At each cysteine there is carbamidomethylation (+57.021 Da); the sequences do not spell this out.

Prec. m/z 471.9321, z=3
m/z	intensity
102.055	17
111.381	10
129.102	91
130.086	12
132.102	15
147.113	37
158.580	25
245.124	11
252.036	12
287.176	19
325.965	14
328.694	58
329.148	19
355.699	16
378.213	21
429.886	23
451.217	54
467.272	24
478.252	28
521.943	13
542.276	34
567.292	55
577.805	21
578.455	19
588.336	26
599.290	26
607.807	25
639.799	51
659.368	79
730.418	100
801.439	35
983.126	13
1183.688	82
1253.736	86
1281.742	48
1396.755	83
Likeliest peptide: RKAEQAAAEQALK (near certain, 99%)
Chemical formula: C59H104N20O20 | Monoisotopic mass: 1412.7736 Da | Intensity explained: 42% | Backbone bonds with an ion: 8 of 12 | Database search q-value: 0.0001 | Protein: Ribonuclease 3 (rnc, P0A7Y2) | Taxon: Escherichia coli | Observed mass: 1412.774 Da | Stretches of unproven order: R1-Q5
Explained peaks: 147.113: y1, 588.336: y5, 659.368: y6, 730.418: y7, 801.439: y8, 378.213: b7 2+, 478.252: b9 2+, 542.276: b10 2+, 577.805: b11 2+, 129.102: y1-H2O, 130.086: y1-NH3, 467.272: b4-H2O, 329.148: internal AEQ, 102.055: E immonium

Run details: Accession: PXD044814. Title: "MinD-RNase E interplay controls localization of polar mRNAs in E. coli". The sample analysed here came from Escherichia coli. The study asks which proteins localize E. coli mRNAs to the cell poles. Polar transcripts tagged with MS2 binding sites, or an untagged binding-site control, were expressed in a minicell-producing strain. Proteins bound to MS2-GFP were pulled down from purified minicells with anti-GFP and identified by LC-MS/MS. Sample conditions: strain: chi1488 (minicell-producing); material: minicells (cell poles); extract: anti-GFP pull-down of MS2-GFP-bound RNA, on-bead tryptic digest. The digestion used trypsin. MS instrument: Q Exactive Plus. Multiply charged fragments may be listed at their singly charged m/z, since the data were charge-deconvoluted.